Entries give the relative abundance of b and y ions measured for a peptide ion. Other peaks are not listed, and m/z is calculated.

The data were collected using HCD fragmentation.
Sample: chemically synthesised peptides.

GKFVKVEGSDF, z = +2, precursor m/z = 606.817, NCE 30
166.086 <50> y1
186.124 <100> b2
281.113 <37> y2
333.192 <30> b3
368.145 <3> y3
425.167 <5> y4
432.261 <30> b4
466.764 <2> b9++
524.277 <47> b10++
554.209 <8> y5
560.355 <7> b5
578.306 <8> y10++
653.278 <11> y6
659.424 <15> b6
781.373 <41> y7
788.466 <16> b7
845.488 <7> b8
880.441 <44> y8
932.520 <16> b9
1027.510 <79> y9
1047.547 <29> b10

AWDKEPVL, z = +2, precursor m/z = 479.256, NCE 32
132.102 <100> y1
231.170 <18> y2
258.124 <71> b2
315.648 <3> b5++
328.223 <84> y3
364.174 <29> b6++
457.266 <11> y4
501.246 <21> b4
585.361 <11> y5
630.288 <83> b5
700.388 <54> y6
727.341 <46> b6
826.409 <28> b7

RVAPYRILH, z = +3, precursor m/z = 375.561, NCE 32
156.077 <76> y1
256.177 <9> b2
269.161 <7> y2
327.214 <41> b3
351.208 <2> y5++
372.219 <100> b6++
382.245 <3> y3
399.735 <8> y6++
424.267 <2> b4
428.761 <37> b7++
435.253 <4> y7++
485.303 <34> b8++
538.346 <4> y4
587.330 <10> b5
701.409 <6> y5
798.462 <7> y6
856.515 <2> b7
869.499 <4> y7
968.568 <1> y8

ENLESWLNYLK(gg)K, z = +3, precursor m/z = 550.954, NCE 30
147.113 <13> y1
244.093 <18> b2
333.203 <6> y4++
357.177 <8> b3
389.251 <41> y2
390.224 <5> y5++
446.766 <9> y6++
486.219 <5> b4
502.335 <50> y3
539.806 <10> y7++
573.251 <5> b5
583.322 <14> y8++
647.843 <7> y9++
665.398 <55> y4
704.385 <6> y10++
759.331 <12> b6
761.407 <3> y11++
779.441 <100> y5
872.415 <2> b7
892.525 <34> y6
986.458 <3> b8
1078.604 <3> y7
1165.636 <5> y8

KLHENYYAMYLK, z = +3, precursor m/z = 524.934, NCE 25
147.113 <16> y1
242.186 <2> b2
260.197 <15> y2
311.669 <10> b5++
313.173 <3> y5++
393.201 <28> b6++
394.704 <10> y6++
423.260 <18> y3
474.732 <31> b7++
476.236 <2> y7++
510.251 <22> b8++
554.301 <34> y4
575.771 <9> b9++
622.331 <9> b5
625.338 <100> y5
657.303 <10> b10++
666.308 <6> y10++
713.845 <2> b11++
722.850 <9> y11++
785.394 <22> b6
788.401 <52> y6
948.457 <2> b7
951.464 <11> y7
1019.495 <2> b8
1150.535 <2> b9

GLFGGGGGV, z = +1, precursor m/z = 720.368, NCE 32
118.086 <9> y1
171.113 <12> b2
175.108 <30> y2
232.129 <31> y3
289.151 <30> y4
318.181 <16> b3
346.172 <50> y5
375.203 <15> b4
403.194 <99> y6
432.224 <16> b5
489.246 <16> b6
546.267 <14> b7
550.262 <100> y7
603.289 <14> b8
663.346 <4> y8

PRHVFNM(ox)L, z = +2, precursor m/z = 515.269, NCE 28
132.102 <2> y1
254.161 <20> b2
279.137 <26> y2
319.182 <4> b5++
376.204 <68> b6++
391.220 <14> b3
393.180 <20> y3
449.721 <100> b7++
466.742 <2> y7++
490.288 <53> b4
540.249 <12> y4
637.357 <47> b5
639.317 <2> y5
751.400 <38> b6
776.376 <8> y6
898.435 <8> b7
932.477 <2> y7

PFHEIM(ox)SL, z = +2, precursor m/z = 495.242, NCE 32
110.071 <28> imm(H)
132.102 <46> y1
219.134 <71> y2
245.128 <7> b2
256.119 <7> b4++
312.661 <34> b5++
366.169 <15> y3
382.187 <41> b3
386.178 <57> b6++
429.694 <11> b7++
479.253 <1> y4
511.230 <100> b4
624.314 <71> b5
745.355 <2> y6
771.349 <30> b6
858.381 <18> b7
892.423 <3> y7

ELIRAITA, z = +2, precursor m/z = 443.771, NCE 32
191.103 <100> y2
243.134 <10> b2
512.319 <15> b4
531.325 <28> y5
583.356 <40> b5
644.409 <79> y6
696.440 <39> b6
757.493 <9> y7
797.488 <8> b7

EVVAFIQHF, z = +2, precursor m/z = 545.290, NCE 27
166.086 <7> y1
229.118 <55> b2
303.145 <46> y2
328.187 <14> b3
346.182 <7> y5++
381.700 <3> y6++
399.224 <6> b4
431.204 <15> y3
544.288 <52> y4
546.292 <2> b5
691.356 <86> y5
762.393 <100> y6
861.462 <77> y7
960.530 <1> y8

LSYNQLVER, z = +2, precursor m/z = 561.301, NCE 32
175.119 <32> y1
201.123 <29> b2
304.162 <26> y2
379.711 <4> y6++
403.230 <42> y3
461.243 <6> y7++
478.230 <5> b4
504.759 <3> y8++
516.314 <52> y4
606.288 <4> b5
644.373 <47> y5
758.416 <95> y6
921.479 <100> y7
1008.511 <89> y8